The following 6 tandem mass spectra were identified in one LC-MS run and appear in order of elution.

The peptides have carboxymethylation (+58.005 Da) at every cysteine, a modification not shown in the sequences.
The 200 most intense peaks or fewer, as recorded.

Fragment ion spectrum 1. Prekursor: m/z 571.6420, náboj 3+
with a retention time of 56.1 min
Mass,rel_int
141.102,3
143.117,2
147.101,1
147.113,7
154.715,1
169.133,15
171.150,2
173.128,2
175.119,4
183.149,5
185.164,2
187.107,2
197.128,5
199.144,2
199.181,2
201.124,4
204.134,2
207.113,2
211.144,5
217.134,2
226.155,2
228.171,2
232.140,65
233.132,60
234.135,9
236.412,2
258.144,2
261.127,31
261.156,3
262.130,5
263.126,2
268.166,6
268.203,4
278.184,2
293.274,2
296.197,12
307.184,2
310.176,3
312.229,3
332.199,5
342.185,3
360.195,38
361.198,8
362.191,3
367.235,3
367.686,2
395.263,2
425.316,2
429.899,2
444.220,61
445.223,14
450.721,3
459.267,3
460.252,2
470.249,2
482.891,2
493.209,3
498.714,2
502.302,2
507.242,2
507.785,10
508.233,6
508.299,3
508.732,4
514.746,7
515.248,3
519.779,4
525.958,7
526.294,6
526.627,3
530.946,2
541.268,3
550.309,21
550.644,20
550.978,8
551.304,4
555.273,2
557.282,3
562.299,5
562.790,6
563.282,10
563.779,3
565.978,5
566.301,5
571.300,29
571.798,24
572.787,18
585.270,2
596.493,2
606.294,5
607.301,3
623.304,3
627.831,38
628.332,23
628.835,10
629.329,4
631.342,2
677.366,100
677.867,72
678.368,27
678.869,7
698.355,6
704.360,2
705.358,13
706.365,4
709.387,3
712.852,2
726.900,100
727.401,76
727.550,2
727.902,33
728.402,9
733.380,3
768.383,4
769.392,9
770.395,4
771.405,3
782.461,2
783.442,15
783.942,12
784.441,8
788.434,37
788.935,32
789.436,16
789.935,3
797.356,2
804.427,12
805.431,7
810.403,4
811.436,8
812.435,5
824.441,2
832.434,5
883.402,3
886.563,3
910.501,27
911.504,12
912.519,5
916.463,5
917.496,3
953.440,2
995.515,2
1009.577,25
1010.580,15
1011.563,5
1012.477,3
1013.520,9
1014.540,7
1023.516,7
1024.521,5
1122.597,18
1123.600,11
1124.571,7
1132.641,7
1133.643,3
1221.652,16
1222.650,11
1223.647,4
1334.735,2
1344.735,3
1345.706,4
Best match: M(+15.99)LVVLLQANRDPDGR (high, 99%)
Modifications: oxidation on M1
Chemical formula: C72H125N23O23S
Bond coverage: 9 of 14
Neutral mass: 1711.904 Da
Matched peaks: 171.150 is int VV-CO | 175.119 is y1 | 197.128 is b2-CH4SO | 199.144 is int VV | 232.140 is y2 | 233.132 is a2 | 234.135 is a2 isotope | 261.127 is b2 | 262.130 is b2 isotope | 296.197 is b3-CH4SO | 312.229 is int LVV | 332.199 is a3 | 342.185 is b3-H2O | 360.195 is b3 | 361.198 is b3 isotope | 395.263 is b4-CH4SO | 444.220 is y4 | 445.223 is y4 isotope | 450.721 is y8^2+ | 459.267 is b4 | 470.249 is int QANR | 514.746 is y9^2+ | 515.248 is y9^2+ isotope | 550.309 is precursor-CH4SO^3+ | 550.644 is precursor-CH4SO^3+ isotope | 550.978 is precursor-CH4SO^3+ 2nd isotope | 627.831 is y11^2+ | 628.332 is y11^2+ isotope | 628.835 is y11^2+ 2nd isotope | 677.366 is y12^2+ | 677.867 is y12^2+ isotope | 678.368 is y12^2+ 2nd isotope | 678.869 is y12^2+ 3rd isotope | 726.900 is y13^2+ | 727.401 is y13^2+ isotope | 727.902 is y13^2+ 2nd isotope | 728.402 is y13^2+ 3rd isotope | 783.442 is y14^2+ | 783.942 is y14^2+ isotope | 784.441 is y14^2+ 2nd isotope | 883.402 is y8-NH3

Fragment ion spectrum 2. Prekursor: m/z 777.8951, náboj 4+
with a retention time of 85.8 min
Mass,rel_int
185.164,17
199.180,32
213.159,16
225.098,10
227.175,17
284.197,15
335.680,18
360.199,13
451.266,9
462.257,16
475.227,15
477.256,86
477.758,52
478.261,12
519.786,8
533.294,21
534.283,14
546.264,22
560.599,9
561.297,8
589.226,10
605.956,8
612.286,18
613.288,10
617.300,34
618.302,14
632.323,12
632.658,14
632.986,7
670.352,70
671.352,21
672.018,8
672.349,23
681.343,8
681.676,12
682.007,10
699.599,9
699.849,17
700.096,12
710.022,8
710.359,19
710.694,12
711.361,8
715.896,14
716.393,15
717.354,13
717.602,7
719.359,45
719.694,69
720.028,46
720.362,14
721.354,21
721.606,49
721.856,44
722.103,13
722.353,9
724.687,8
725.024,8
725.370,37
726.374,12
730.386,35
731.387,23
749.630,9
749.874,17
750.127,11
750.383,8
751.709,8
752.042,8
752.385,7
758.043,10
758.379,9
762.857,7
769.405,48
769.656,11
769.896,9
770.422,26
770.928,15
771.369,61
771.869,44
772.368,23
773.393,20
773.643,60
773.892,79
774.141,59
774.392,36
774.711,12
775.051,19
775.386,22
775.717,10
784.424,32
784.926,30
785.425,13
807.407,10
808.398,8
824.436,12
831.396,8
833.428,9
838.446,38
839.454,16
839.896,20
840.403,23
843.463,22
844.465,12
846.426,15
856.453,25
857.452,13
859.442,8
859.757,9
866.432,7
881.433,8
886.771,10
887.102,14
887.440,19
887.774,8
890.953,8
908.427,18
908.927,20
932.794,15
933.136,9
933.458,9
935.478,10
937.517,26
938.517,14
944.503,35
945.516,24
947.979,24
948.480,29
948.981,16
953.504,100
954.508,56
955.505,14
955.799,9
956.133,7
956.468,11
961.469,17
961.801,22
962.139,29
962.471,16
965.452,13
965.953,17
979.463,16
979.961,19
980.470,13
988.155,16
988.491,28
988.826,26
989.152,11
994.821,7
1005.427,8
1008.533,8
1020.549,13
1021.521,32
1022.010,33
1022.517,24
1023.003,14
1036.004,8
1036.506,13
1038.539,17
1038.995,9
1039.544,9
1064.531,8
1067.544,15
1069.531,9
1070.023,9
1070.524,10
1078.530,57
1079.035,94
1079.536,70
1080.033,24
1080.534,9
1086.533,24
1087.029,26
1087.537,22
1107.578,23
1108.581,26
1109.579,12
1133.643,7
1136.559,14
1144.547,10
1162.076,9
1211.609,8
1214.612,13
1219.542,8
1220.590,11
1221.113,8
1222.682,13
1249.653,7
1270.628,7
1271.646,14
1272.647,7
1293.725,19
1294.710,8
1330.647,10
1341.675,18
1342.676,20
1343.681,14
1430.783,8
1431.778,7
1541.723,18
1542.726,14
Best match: LLSHCLLVTLAAHHPDDFNPSVHASLDK (high, 99%)
Modifications: only the fixed ones
Chemical formula: C138H214N38O42S
Bond coverage: 21 of 27
Neutral mass: 3107.551 Da
Matched peaks: 185.164 is int LV-CO | 199.180 is a2 | 213.159 is int LV | 225.098 is int SH | 227.175 is b2 | 335.680 is y6^2+ | 451.266 is b4 | 462.257 is y4 | 477.256 is y9^2+ | 477.758 is y9^2+ isotope | 478.261 is y9^2+ 2nd isotope | 519.786 is b9^2+ | 533.294 is y5 | 534.283 is y10^2+ | 589.226 is int PDDFN | 605.956 is y16^3+ | 612.286 is b5 | 613.288 is b5 isotope | 632.323 is b17^3+ | 632.658 is b17^3+ isotope | 670.352 is y6 | 671.352 is y6 isotope | 681.343 is b18^3+ | 681.676 is b18^3+ isotope | 682.007 is b18^3+ 2nd isotope | 699.599 is y25^4+ | 699.849 is y25^4+ isotope | 700.096 is y25^4+ 2nd isotope | 715.896 is b13^2+ | 716.393 is b13^2+ isotope | 719.359 is b19^3+ | 719.694 is b19^3+ isotope | 720.028 is b19^3+ 2nd isotope | 720.362 is b19^3+ 3rd isotope | 721.354 is y26^4+ | 721.606 is y26^4+ isotope | 721.856 is y26^4+ 2nd isotope | 722.103 is y26^4+ 3rd isotope | 724.687 is y20^3+ | 725.024 is y20^3+ isotope | 725.370 is b6 | 726.374 is b6 isotope | 751.709 is b20^3+ | 752.042 is b20^3+ isotope | 762.857 is y14-NH3^2+ | 771.369 is y14^2+ | 771.869 is y14^2+ isotope | 772.368 is y14^2+ 2nd isotope | 773.393 is precursor-H2O^4+ | 773.643 is precursor-NH3^4+ | 773.892 is precursor-NH3^4+ isotope | 774.141 is precursor-NH3^4+ 2nd isotope | 774.392 is precursor-NH3^4+ 3rd isotope | 784.424 is b14^2+ | 784.926 is b14^2+ isotope | 785.425 is b14^2+ 2nd isotope | 838.446 is b7 | 839.454 is b7 isotope | 839.896 is y15^2+ | 840.403 is y15^2+ isotope | 856.453 is y8 | 857.452 is y8 isotope | 886.771 is y24^3+ | 887.102 is y24^3+ isotope | 887.440 is y24^3+ 2nd isotope | 887.774 is y24^3+ 3rd isotope | 908.427 is y16^2+ | 908.927 is y16^2+ isotope | 937.517 is b8 | 938.517 is b8 isotope | 947.979 is b17^2+ | 948.480 is b17^2+ isotope | 948.981 is b17^2+ 2nd isotope | 953.504 is y9 | 954.508 is y9 isotope | 955.505 is y9 2nd isotope | 961.469 is y26^3+ | 961.801 is y26^3+ isotope | 962.139 is y26^3+ 2nd isotope | 962.471 is y26^3+ 3rd isotope | 979.463 is y18^2+ | 979.961 is y18^2+ isotope | 980.470 is y18^2+ 2nd isotope | 988.155 is b27^3+ | 988.491 is b27^3+ isotope | 988.826 is b27^3+ 2nd isotope | 989.152 is b27^3+ 3rd isotope | 1020.549 is b9-H2O | 1021.521 is b18^2+ | 1036.004 is y19^2+ | 1036.506 is y19^2+ isotope | 1067.544 is y10 | 1069.531 is b19-H2O^2+ | 1070.023 is b19-H2O^2+ isotope | 1070.524 is b19-H2O^2+ 2nd isotope | 1078.530 is b19^2+ | 1079.035 is b19^2+ isotope | 1079.536 is b19^2+ 2nd isotope | 1080.033 is b19^2+ 3rd isotope | 1086.533 is y20^2+ | 1087.029 is y20^2+ isotope | 1087.537 is y20^2+ 2nd isotope | 1133.643 is b10-H2O | 1211.609 is b22-NH3^2+ | 1214.612 is y11 | 1222.682 is b11 | 1293.725 is b12 | 1430.783 is b13 | 1431.778 is b13 isotope | 1541.723 is y14 | 1542.726 is y14 isotope

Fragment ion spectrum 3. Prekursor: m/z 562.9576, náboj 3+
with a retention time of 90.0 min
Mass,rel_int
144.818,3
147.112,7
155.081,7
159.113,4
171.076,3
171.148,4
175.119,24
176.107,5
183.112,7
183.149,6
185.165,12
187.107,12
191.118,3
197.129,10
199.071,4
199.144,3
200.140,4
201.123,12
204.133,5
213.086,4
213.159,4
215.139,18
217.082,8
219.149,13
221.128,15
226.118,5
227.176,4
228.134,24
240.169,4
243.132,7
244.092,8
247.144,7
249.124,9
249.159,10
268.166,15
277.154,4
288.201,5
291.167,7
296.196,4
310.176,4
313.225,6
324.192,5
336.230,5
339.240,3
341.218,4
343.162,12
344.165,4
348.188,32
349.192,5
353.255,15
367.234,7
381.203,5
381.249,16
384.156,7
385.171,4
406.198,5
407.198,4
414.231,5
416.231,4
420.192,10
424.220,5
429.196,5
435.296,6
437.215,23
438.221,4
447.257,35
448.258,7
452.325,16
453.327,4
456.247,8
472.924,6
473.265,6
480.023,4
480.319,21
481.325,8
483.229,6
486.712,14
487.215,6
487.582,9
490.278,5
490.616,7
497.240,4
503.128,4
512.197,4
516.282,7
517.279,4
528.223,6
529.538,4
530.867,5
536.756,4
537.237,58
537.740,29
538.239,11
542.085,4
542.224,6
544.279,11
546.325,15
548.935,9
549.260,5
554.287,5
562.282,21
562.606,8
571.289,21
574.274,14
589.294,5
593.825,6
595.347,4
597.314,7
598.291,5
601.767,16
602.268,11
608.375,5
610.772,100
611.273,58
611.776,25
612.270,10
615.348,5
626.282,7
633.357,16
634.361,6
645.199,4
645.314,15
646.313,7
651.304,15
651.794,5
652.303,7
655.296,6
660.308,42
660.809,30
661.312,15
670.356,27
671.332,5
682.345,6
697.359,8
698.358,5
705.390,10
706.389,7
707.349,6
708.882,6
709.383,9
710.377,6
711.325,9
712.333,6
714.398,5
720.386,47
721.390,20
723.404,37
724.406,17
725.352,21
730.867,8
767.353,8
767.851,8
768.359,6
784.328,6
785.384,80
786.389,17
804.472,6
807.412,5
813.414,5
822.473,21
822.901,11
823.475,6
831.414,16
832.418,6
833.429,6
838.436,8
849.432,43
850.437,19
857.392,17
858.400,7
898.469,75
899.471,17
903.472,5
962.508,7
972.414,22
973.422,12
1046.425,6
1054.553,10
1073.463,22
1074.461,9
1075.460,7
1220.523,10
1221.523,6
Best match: ELVGYYIESSVVGSGK (high, 99%)
Modifications: none
Chemical formula: C76H119N17O26
Bond coverage: 11 of 15
Neutral mass: 1685.851 Da
Matched peaks: 147.112 is y1 | 187.107 is y2-NH3 | 204.133 is y2 | 215.139 is a2 | 243.132 is b2 | 291.167 is y3 | 324.192 is b3-H2O | 348.188 is y4 | 349.192 is y4 isotope | 384.156 is int GYY | 406.198 is int YIE | 447.257 is y5 | 448.258 is y5 isotope | 497.240 is int GYYI | 544.279 is b5-H2O | 546.325 is y6 | 554.287 is y11-H2O^2+ | 615.348 is y7-H2O | 633.357 is y7 | 634.361 is y7 isotope | 697.359 is a6 | 698.358 is a6 isotope | 720.386 is y8 | 721.390 is y8 isotope | 725.352 is b6 | 831.414 is y9-H2O | 832.418 is y9-H2O isotope | 838.436 is b7 | 849.432 is y9 | 850.437 is y9 isotope | 962.508 is y10

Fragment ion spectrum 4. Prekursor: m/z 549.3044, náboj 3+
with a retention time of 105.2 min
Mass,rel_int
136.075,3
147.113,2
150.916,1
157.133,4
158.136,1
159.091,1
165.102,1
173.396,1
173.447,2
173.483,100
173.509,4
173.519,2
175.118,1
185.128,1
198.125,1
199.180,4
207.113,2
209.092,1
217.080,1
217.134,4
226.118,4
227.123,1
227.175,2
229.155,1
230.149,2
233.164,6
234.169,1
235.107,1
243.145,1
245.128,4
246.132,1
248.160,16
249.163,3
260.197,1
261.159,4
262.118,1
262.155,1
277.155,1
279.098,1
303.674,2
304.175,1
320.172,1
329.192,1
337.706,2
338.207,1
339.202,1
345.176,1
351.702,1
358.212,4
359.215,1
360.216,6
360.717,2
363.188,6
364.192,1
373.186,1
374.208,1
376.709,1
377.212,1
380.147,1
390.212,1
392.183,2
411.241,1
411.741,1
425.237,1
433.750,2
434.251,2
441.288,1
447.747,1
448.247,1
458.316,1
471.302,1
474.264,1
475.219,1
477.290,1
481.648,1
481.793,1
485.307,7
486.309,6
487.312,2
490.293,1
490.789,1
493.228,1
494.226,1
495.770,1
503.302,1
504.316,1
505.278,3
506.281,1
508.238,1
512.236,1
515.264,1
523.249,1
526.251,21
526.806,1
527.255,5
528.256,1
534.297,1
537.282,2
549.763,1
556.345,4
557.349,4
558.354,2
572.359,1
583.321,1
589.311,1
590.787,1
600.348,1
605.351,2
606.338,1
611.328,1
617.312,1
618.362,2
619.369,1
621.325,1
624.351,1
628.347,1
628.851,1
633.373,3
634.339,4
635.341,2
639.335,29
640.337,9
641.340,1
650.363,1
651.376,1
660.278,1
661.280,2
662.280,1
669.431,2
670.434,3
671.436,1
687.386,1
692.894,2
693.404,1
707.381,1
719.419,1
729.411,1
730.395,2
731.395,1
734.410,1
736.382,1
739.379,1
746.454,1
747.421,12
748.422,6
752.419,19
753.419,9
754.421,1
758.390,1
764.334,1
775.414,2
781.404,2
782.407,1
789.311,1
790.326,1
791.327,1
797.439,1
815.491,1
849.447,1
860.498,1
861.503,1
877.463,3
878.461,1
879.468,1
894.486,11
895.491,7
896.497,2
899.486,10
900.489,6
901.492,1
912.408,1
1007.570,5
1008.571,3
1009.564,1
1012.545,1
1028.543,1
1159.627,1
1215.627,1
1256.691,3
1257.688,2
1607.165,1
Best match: FNKPFLFLIYDTK (high, 99%)
Modifications: none
Chemical formula: C83H120N16O19
Bond coverage: 10 of 12
Neutral mass: 1644.891 Da
Matched peaks: 136.075 is imm(Y) | 147.113 is y1 | 199.180 is int LI-CO | 217.080 is int DT | 217.134 is int PF-CO | 227.175 is int LI | 230.149 is y2-H2O | 233.164 is int FL-CO | 234.169 is int FL-CO isotope | 243.145 is int NK | 245.128 is int PF | 246.132 is int PF isotope | 248.160 is y2 | 249.163 is y2 isotope | 261.159 is int FL | 262.118 is b2 | 277.155 is int IY | 279.098 is int YD | 320.172 is y5^2+ | 345.176 is y3-H2O | 358.212 is int PFL | 359.215 is int PFL isotope | 363.188 is y3 | 364.192 is y3 isotope | 373.186 is b3-NH3 | 376.709 is y6^2+ | 380.147 is int YDT | 390.212 is b3 | 392.183 is int IYD | 447.747 is b7^2+ | 448.247 is b7^2+ isotope | 486.309 is int KPFL | 487.312 is int KPFL isotope | 493.228 is int IYDT | 505.278 is int PFLF | 506.281 is int PFLF isotope | 508.238 is y4-H2O | 526.251 is y4 | 527.255 is y4 isotope | 528.256 is y4 2nd isotope | 606.338 is a5 | 617.312 is b5-NH3 | 618.362 is int PFLFL | 619.369 is int PFLFL isotope | 621.325 is y5-H2O | 634.339 is b5 | 635.341 is b5 isotope | 639.335 is y5 | 640.337 is y5 isotope | 641.340 is y5 2nd isotope | 692.894 is y11^2+ | 719.419 is a6 | 729.411 is b6-H2O | 730.395 is b6-NH3 | 731.395 is b6-NH3 isotope | 734.410 is y6-H2O | 747.421 is b6 | 748.422 is b6 isotope | 752.419 is y6 | 753.419 is y6 isotope | 754.421 is y6 2nd isotope | 877.463 is b7-NH3 | 878.461 is b7-NH3 isotope | 879.468 is b7-NH3 2nd isotope | 894.486 is b7 | 895.491 is b7 isotope | 896.497 is b7 2nd isotope | 899.486 is y7 | 900.489 is y7 isotope | 901.492 is y7 2nd isotope | 1007.570 is b8 | 1008.571 is b8 isotope | 1256.691 is y10 | 1257.688 is y10 isotope

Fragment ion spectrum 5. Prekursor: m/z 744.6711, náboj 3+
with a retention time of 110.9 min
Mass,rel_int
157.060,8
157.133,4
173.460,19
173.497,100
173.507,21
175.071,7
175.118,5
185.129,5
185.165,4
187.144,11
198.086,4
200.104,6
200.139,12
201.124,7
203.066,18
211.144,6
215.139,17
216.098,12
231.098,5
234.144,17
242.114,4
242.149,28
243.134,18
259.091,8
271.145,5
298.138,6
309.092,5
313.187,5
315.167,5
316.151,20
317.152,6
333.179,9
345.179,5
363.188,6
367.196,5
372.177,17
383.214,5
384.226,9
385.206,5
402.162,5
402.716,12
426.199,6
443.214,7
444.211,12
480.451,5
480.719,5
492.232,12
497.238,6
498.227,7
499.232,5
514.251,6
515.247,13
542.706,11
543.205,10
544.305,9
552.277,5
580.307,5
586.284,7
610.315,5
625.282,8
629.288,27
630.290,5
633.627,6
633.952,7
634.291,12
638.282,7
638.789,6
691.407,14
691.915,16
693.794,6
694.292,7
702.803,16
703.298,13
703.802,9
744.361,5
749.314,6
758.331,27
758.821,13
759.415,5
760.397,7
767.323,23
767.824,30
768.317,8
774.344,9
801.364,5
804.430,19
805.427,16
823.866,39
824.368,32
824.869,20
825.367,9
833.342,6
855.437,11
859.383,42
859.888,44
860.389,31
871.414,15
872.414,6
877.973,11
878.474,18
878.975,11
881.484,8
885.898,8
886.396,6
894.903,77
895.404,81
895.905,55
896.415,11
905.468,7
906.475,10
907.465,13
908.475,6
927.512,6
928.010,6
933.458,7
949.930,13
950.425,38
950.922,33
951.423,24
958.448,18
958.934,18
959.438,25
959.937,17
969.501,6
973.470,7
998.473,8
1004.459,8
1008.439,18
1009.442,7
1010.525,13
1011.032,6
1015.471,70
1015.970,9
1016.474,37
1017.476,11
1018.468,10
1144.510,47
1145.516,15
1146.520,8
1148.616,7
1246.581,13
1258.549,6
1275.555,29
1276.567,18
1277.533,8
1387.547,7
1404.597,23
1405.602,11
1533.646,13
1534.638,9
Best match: SDLQAALEEMEGSLEHEESK (high, 99%)
Modifications: none
Chemical formula: C91H146N24O39S
Bond coverage: 17 of 19
Neutral mass: 2230.991 Da
Matched peaks: 157.133 is int AL-CO | 175.071 is a2 | 185.129 is int AL | 200.104 is int QA | 201.124 is int SL | 203.066 is b2 | 215.139 is int LE-CO | 231.098 is int EE-CO | 234.144 is y2 | 242.149 is int LQ | 243.134 is int LE | 259.091 is int EE | 298.138 is b3-H2O | 313.187 is int LQA | 316.151 is b3 | 317.152 is b3 isotope | 345.179 is y3-H2O | 363.188 is y3 | 372.177 is int LEE | 384.226 is int LQAA | 385.206 is int AALE | 426.199 is b4-H2O | 443.214 is int ALEE | 444.211 is b4 | 492.232 is y4 | 497.238 is b5-H2O | 498.227 is b5-NH3 | 499.232 is b5-NH3 isotope | 515.247 is b5 | 586.284 is b6 | 629.288 is y5 | 630.290 is y5 isotope | 638.282 is y11^2+ | 638.789 is y11^2+ isotope | 693.794 is y12-H2O^2+ | 694.292 is y12-NH3^2+ | 702.803 is y12^2+ | 758.331 is y6 | 767.323 is y13^2+ | 767.824 is y13^2+ isotope | 823.866 is y14^2+ | 824.368 is y14^2+ isotope | 824.869 is y14^2+ 2nd isotope | 825.367 is y14^2+ 3rd isotope | 859.383 is y15^2+ | 859.888 is y15^2+ isotope | 860.389 is y15^2+ 2nd isotope | 871.414 is y7 | 872.414 is y7 isotope | 885.898 is y16-H2O^2+ | 886.396 is y16-H2O^2+ isotope | 894.903 is y16^2+ | 895.404 is y16^2+ isotope | 895.905 is y16^2+ 2nd isotope | 949.930 is y17-H2O^2+ | 950.425 is y17-NH3^2+ | 950.922 is y17-NH3^2+ isotope | 951.423 is y17-NH3^2+ 2nd isotope | 958.448 is y8 | 958.934 is y17^2+ | 959.438 is y17^2+ isotope | 959.937 is y17^2+ 2nd isotope | 1015.471 is y9 | 1016.474 is y9 isotope | 1017.476 is y9 2nd isotope | 1144.510 is y10 | 1145.516 is y10 isotope | 1146.520 is y10 2nd isotope | 1275.555 is y11 | 1276.567 is y11 isotope | 1404.597 is y12 | 1405.602 is y12 isotope | 1533.646 is y13 | 1534.638 is y13 isotope

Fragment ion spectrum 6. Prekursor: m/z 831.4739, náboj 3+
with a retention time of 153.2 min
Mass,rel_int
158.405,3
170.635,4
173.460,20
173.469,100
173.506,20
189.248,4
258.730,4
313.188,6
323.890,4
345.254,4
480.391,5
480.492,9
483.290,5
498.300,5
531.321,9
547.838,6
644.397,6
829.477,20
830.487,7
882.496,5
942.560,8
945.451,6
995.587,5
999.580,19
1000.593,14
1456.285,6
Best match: QALGLGLTQLVEAAQGLGQLGEVVK (fairly high, 90%)
Modifications: none
Chemical formula: C110H190N30O35
Bond coverage: 10 of 24
Neutral mass: 2491.400 Da
Matched peaks: 313.188 is b3 | 345.254 is y3 | 483.290 is b5 | 531.321 is y5 | 644.397 is y6 | 829.477 is y8 | 830.487 is y8 isotope | 882.496 is b9 | 942.560 is y9 | 995.587 is b10 | 999.580 is y10

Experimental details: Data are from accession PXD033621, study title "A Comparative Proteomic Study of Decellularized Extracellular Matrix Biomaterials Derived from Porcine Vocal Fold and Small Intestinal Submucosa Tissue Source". The sample under study is from Sus scrofa. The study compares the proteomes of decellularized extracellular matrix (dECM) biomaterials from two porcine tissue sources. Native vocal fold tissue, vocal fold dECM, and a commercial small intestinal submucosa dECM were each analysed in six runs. Recorded for this sample: material: vocal fold; treatment: native (not decellularized). The digestion used trypsin. Note that the instrument was Orbitrap Fusion.